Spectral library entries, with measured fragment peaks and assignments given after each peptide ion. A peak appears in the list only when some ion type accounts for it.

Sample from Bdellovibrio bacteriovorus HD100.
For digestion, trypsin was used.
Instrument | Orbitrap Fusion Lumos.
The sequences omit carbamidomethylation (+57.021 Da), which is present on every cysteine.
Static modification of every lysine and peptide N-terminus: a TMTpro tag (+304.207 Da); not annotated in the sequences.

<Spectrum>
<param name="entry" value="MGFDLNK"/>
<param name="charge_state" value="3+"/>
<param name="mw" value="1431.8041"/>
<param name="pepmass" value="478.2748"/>
<Mz>120.081 205.097 305.214 320.124 408.259 436.254 451.319 493.276 547.348 548.335 565.362 612.349 640.344 661.421 678.448 755.370 776.447 840.458 868.457</Mz>
<rel_int>23 5 23 4 6 28 44 54 2 20 51 12 22 2 4 100 2 2 3</rel_int>
<ann>"Imm-F" "int(GF)" "cleaved tag" "int(GFD)" "a1" "b1" "y1" "b2" "y2-H2O" "y2-NH3" "y2" "a3" "b3" "y3-NH3" "y3" "b4" "y4-NH3" "a5" "b5"</ann>
</Spectrum>
How sure: high